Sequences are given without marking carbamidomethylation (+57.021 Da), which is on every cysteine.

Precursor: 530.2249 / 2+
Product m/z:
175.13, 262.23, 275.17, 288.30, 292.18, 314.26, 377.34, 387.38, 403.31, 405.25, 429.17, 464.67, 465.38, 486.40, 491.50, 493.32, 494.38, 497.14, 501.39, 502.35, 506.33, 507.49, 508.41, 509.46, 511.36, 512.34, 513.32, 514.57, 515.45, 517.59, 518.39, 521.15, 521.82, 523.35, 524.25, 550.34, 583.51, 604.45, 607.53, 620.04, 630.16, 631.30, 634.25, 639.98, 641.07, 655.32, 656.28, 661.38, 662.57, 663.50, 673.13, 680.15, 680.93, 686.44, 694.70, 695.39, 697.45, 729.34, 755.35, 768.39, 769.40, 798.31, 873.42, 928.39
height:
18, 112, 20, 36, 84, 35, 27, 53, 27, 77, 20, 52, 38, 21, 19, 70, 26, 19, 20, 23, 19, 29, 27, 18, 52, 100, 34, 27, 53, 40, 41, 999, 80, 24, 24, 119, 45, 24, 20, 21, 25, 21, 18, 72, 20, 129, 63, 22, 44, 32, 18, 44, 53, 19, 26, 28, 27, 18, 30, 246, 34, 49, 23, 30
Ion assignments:
- 175.13: y1 +R
- 262.23: y2 +S
- 524.25: y4 +FD
- 655.32: y5 +M
- 768.39: y6 +L
- 928.39: y7 +C
- 292.18: b2 +MC
- 405.25: b3 +L
- 798.31: b6 +MFD
- 506.33: y4-H2O
- 521.15: prec-H2O 2+
- 656.28: y5 isotope
- 769.40: y6 isotope
Leading candidate: MCLMFDSR
Conf.: 99%
PTMs: only the fixed ones; Calculated monoisotopic mass: 1058.4347 Da; Precursor error: +0.5 ppm; Backbone bonds with an ion: 6 of 7; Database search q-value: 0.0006; Neutral mass: 1058.435 Da; Stretches of unproven order: F5-D6

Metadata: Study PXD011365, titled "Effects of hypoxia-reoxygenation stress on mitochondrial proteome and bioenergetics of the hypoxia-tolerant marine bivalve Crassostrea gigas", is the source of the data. Taxonomy: Magallana gigas. The sample: material: gill mitochondria; extract: phosphoprotein-enriched mitochondrial proteins. Cleavage enzyme: trypsin. The fragment scans are low resolution (about ±0.5 m/z).